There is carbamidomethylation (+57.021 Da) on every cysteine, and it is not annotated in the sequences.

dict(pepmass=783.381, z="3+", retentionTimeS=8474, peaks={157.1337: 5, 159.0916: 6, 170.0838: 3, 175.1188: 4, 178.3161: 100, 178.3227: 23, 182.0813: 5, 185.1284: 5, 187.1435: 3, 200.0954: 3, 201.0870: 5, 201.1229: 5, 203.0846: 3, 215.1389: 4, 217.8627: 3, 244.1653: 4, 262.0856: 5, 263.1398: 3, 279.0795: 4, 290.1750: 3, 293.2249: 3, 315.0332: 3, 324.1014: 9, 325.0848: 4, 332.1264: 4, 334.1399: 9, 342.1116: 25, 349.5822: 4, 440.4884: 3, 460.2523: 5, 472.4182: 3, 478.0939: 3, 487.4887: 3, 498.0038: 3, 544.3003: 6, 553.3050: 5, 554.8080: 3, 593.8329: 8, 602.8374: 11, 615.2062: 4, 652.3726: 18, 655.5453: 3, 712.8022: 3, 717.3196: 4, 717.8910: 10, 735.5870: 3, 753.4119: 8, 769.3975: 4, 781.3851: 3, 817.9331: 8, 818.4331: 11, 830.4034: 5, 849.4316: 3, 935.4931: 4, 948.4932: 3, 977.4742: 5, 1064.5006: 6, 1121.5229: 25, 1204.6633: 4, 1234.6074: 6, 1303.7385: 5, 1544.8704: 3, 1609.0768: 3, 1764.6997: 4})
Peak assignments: 182.0813: y1 | 342.1116: y2 | 615.2062: y5 | 185.1284: b2 | 460.2523: b9²⁺ | 553.3050: b11²⁺ | 1204.6633: b12 | 602.8374: b12²⁺ | 1303.7385: b13 | 652.3726: b13²⁺ | 717.8910: b14²⁺ | 753.4119: b15²⁺ | 817.9331: b16²⁺ | 324.1014: y2-H2O | 544.3003: b11-H2O²⁺ | 593.8329: b12-H2O²⁺ | 157.1337: a2 | 332.1264: internal MAE | 818.4331: b16²⁺ isotope
First choice: LAGKPTHVN[Deamidated]VSVVMAEVDGTCY (high, 90%)
Modifications: deamidation on N9
Molecular formula: C101H162N26O34S2
Species: Homo sapiens

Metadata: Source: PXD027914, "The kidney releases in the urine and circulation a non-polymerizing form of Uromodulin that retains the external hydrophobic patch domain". Organism of origin: Homo sapiens. Conditions of this sample: method: Orbitrap Fusion Lumos, trypsin digest, EThcD. Protease: trypsin. Fragmentation was done with HCD.